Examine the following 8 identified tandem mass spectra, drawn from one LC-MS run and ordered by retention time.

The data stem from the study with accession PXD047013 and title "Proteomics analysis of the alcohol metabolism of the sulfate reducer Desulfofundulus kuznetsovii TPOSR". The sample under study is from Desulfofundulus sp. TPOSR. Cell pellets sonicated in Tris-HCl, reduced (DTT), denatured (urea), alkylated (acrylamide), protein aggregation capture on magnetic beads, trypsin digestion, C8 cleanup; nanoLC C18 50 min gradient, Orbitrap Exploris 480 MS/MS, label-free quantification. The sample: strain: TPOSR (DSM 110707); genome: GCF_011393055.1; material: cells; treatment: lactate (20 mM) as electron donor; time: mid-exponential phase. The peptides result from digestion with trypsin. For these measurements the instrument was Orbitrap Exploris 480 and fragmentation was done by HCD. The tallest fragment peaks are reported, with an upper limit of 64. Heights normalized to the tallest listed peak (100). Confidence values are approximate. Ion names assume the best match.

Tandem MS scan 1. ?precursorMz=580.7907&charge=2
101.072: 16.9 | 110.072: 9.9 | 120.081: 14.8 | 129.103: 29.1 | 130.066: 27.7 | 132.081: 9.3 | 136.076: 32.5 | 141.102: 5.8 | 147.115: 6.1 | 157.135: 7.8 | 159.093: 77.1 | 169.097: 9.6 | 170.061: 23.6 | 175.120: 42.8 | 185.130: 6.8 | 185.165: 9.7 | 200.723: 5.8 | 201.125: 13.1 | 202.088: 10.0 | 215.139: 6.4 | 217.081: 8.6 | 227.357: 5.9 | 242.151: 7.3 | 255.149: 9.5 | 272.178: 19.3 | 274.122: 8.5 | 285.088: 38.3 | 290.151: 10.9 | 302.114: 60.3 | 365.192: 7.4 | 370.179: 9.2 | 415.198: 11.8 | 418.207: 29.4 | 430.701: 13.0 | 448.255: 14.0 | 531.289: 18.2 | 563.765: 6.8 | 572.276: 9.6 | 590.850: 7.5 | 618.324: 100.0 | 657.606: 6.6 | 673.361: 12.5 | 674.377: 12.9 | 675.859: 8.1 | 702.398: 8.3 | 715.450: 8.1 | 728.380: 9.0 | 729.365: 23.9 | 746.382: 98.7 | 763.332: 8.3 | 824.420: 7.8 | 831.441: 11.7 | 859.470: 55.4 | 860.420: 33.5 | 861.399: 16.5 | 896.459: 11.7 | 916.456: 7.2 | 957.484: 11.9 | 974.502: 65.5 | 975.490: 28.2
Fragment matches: imm Q 101.072; imm W 159.093; y1 175.120; internal-SI 201.125; internal-IQ 242.151; a2 274.122; y2 290.151; b2 302.114; b3 415.198; y3 418.207; y4 531.289; precursor-NH3(2+) 572.276; y5 618.324; y6-H2O 728.380; y6-NH3 729.365; y6 746.382; y7 859.470; y8-NH3 957.484; y8 974.502
Putative peptide: WDIQSIQDR [99%]
Error: +4.0 ppm

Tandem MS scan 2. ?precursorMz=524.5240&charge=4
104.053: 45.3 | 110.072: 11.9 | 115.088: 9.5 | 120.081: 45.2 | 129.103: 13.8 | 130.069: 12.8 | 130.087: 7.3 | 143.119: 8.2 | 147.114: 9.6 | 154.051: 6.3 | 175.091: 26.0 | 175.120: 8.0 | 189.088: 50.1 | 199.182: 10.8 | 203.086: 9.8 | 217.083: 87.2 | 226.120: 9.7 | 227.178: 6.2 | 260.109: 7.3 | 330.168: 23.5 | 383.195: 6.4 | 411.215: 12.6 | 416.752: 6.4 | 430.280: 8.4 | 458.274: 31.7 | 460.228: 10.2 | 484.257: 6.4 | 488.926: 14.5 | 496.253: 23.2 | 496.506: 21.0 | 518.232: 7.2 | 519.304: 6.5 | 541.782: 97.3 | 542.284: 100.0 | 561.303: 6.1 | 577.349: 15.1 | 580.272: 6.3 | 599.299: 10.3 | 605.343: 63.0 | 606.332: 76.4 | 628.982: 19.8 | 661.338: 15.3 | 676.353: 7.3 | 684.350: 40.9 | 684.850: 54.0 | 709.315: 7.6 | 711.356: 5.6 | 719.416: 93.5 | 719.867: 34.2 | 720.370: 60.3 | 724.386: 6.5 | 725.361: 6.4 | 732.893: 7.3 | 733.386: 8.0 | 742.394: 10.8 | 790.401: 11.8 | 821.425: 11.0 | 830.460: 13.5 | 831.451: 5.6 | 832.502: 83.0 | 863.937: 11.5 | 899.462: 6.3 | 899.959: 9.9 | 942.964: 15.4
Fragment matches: imm F 120.081; y1 175.120; y3(2+) 226.120; y11(3+) 488.926; y16(4+) 496.253; y16(4+) isotope 496.506; y4 580.272; y15(3+) 628.982; y16(3+) 661.338; y5 709.315; y11-NH3(2+) 724.386; y11(2+) 732.893; y12(2+) 790.401; y13(2+) 863.937; y14(2+) 899.462; y14(2+) isotope 899.959; y15(2+) 942.964
Putative peptide: LPSAFDNRPLKFEEFER [90%]
Error: +6.4 ppm
Probable second peptide in the scan: SEILSQMLK [z=2] - y1 147.114; b2 217.083; b3 330.168; y5 606.332; y6 719.416; y7 832.502

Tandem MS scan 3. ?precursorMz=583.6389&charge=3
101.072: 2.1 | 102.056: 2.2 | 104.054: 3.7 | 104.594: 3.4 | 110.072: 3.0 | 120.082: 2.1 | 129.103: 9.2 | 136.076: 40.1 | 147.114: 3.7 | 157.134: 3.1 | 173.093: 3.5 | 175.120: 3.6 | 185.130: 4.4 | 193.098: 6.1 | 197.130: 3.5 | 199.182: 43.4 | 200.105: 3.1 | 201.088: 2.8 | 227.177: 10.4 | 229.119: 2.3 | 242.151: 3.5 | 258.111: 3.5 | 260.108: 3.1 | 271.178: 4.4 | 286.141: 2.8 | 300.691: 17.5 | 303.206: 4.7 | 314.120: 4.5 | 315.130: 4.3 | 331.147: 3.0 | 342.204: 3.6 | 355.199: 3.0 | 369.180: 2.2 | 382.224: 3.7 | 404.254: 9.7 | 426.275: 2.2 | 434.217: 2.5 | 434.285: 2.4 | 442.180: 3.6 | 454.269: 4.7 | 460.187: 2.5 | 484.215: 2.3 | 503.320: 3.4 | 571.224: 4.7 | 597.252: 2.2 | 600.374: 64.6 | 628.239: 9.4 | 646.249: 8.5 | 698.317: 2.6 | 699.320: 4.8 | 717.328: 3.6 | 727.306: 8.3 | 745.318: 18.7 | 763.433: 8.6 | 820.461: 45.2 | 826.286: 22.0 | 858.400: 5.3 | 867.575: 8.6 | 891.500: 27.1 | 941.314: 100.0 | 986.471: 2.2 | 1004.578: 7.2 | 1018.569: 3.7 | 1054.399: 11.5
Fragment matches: imm Q 101.072; a1 102.056; imm M 104.054; y1-H2O 129.103; imm Y 136.076; y1 147.114; internal-LA-CO 157.134; a2 173.093; internal-LA 185.130; internal-PV 197.130; b2 201.088; internal-LAG 242.151; internal-QE 258.111; internal-MQ 260.108; internal-EGV 286.141; y6(2+) 300.691; y3 303.206; b3-H2O 314.120; internal-QEG 315.130; internal-AMQ 331.147; internal-PVTG 355.199; y7(2+) 382.224; y4 404.254; b4-H2O 442.180; internal-PVTGV 454.269; b4 460.187; y5 503.320; b5-H2O 571.224; y6 600.374; b6-H2O 628.239; b6 646.249; a7 717.328; b7-H2O 727.306; b7 745.318; y7 763.433; y8 820.461; b8 858.400; y9 891.500; b10 986.471; y10 1004.578
Putative peptide: EAMQEGVLAGYPVTGVK [99%]
Error: +7.7 ppm

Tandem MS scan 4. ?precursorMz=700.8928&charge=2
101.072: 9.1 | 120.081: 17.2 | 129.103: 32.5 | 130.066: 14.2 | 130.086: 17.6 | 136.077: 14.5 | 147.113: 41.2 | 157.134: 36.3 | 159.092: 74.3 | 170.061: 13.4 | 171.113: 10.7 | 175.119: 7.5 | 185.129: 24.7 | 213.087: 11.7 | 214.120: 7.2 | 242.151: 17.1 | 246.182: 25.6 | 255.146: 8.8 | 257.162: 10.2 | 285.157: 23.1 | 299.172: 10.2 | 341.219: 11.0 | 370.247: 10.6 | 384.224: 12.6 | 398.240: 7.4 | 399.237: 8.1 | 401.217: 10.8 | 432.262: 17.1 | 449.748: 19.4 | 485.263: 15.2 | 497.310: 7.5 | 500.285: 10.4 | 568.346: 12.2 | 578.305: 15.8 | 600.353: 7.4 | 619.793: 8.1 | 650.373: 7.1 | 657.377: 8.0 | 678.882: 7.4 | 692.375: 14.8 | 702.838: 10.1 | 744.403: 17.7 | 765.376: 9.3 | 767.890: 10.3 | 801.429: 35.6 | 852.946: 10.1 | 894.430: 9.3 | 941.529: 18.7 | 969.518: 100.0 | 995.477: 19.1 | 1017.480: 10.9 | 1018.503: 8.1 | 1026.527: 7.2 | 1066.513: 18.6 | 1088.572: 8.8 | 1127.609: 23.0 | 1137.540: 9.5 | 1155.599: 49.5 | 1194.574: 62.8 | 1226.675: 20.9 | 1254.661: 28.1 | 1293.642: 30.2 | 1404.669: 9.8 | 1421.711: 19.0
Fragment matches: imm F 120.081; y1-H2O 129.103; y1-NH3 130.086; y1 147.113; imm W 159.092; y2 246.182; b3 399.237; b7(2+) 401.217; y3 432.262; b8(2+) 449.748; b9(2+) 485.263; b4 500.285; b10(2+) 578.305; y5 600.353; y6 657.377; precursor-NH3(2+) 692.375; b6 744.403; b7 801.429; a9 941.529; b9 969.518; a10 1127.609; b10 1155.599; a11 1226.675; b11 1254.661
Putative peptide: RLETPFGPAWVK [99%]
Error: +7.0 ppm
Probable second peptide in the scan: LAGGVAVIQVGAATETEMKEK [z=3] - b2 185.129; b3 242.151; b4 299.172; b5 398.240; b7 568.346; y7 894.430; y8 995.477; y9 1066.513; y11 1194.574; y12 1293.642

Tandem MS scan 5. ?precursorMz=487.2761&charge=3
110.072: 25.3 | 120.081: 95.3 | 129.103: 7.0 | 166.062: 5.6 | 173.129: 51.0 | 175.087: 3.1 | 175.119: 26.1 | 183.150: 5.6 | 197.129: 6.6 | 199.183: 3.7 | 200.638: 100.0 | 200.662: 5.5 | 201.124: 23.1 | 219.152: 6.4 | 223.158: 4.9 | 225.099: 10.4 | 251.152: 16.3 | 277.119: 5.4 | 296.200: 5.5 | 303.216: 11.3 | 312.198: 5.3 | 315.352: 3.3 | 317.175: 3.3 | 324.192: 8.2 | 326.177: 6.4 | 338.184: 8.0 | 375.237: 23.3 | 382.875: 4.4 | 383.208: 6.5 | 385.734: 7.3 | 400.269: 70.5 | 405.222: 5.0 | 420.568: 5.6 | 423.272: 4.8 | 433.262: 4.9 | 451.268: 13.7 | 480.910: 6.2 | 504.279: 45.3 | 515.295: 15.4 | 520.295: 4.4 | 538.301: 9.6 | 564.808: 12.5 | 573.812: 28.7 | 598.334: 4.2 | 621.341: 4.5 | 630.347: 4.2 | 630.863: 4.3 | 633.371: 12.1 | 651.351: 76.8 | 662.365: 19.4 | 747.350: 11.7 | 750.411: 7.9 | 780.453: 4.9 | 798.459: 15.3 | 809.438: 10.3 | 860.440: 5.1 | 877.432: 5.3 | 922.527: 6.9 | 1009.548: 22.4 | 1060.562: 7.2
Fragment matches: imm H 110.072; imm F 120.081; a2 173.129; y1 175.119; y3(2+) 200.638; b2 201.124; internal-LH-CO 223.158; internal-HS 225.099; internal-LH 251.152; b3-H2O 296.200; y2 303.216; internal-LHS 338.184; y9(3+) 382.875; y3 400.269; y6(2+) 405.222; y10(3+) 420.568; a4 423.272; b4-H2O 433.262; b4 451.268; y4 515.295; b5-H2O 520.295; b5 538.301; y9-H2O(2+) 564.808; y9(2+) 573.812; y10-H2O(2+) 621.341; y10(2+) 630.347; b6-H2O 633.371; y5 662.365; b7-H2O 780.453; b7 798.459; y6 809.438; y7 922.527; y8 1009.548; b9 1060.562
Putative peptide: SLLHSLFFDPKR [99%]
Error: +5.6 ppm

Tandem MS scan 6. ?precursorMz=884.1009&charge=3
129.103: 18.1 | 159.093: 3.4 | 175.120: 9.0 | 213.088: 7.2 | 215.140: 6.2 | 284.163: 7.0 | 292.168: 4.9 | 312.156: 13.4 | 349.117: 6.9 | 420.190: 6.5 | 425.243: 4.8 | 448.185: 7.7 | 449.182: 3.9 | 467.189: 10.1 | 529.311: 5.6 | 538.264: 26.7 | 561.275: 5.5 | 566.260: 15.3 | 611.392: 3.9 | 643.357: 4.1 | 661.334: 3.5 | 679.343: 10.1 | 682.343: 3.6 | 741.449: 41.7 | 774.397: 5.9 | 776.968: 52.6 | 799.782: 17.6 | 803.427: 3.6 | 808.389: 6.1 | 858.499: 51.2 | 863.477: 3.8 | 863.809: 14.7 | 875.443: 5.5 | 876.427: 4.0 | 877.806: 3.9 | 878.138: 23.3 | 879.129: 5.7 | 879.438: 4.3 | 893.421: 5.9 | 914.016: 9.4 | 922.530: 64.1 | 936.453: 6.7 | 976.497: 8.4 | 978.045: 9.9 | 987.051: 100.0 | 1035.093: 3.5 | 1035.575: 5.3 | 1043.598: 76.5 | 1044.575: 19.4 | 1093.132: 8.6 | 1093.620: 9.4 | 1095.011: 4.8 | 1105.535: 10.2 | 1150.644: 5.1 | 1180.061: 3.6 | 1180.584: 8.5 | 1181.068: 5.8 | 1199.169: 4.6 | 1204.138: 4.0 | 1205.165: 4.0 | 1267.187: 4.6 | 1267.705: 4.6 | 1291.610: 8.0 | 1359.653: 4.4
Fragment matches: imm W 159.093; y1 175.120; b2 292.168; y4 529.311; y5 643.357; y6 774.397; y7 875.443; y14(2+) 879.438; b8 893.421; y15(2+) 936.453; y8 976.497; y18(2+) 1095.011; y9 1105.535; y20(2+) 1180.061; y10 1291.610
Putative peptide: YKGLGEMNPQQLWETTMNPEKR [90%]
Error: +4.9 ppm

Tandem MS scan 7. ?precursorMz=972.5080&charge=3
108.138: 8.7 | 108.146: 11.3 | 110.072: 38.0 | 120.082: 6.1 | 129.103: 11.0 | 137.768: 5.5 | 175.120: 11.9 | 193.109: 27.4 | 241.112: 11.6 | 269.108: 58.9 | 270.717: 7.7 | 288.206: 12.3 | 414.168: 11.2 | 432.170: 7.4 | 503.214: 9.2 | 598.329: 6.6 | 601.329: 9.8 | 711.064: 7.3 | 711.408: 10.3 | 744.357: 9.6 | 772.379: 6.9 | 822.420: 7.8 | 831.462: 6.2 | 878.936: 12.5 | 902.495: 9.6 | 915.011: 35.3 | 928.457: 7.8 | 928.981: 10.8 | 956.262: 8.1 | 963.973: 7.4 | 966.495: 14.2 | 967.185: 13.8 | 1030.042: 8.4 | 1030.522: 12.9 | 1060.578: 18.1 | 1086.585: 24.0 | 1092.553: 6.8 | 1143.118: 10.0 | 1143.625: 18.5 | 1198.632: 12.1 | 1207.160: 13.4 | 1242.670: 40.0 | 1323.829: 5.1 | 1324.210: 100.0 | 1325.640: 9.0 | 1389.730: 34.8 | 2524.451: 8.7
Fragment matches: imm H 110.072; y1 175.120; a2 241.112; b2 269.108; y2 288.206; b3-H2O 414.168; b3 432.170; b4 503.214; y5 601.329; b6 744.357; b15(2+) 878.936; y8 902.495; y17(2+) 915.011; b16(2+) 928.457; precursor-H2O(3+) 966.495; y19(2+) 1030.042; y10 1060.578; y20(2+) 1086.585; b20-H2O(2+) 1092.553; y21(2+) 1143.118; y21(2+) isotope 1143.625; y22-NH3(2+) 1198.632; y22(2+) 1207.160; y23(2+) 1242.670; y24(2+) 1324.210; y25(2+) 1389.730
Putative peptide: HMYAQIIDDERGITLVSASTLSPELR [99%]
Error: +5.6 ppm

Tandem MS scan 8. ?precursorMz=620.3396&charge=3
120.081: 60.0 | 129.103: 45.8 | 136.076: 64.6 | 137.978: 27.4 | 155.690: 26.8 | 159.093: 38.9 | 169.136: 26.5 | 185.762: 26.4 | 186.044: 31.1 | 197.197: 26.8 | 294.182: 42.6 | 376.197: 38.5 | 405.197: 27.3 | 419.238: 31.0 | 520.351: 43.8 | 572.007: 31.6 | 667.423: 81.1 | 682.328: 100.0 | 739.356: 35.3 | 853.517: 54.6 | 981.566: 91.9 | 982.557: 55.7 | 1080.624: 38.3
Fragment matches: imm F 120.081; y1-H2O 129.103; imm Y 136.076; imm W 159.093; y2 294.182; internal-AWF 405.197; y4 520.351; y5 667.423; b6 682.328; y6 853.517; y8 981.566; y9 1080.624
Putative peptide: FKDAYGPVGAWFLLFK [90%]
Error: +8.2 ppm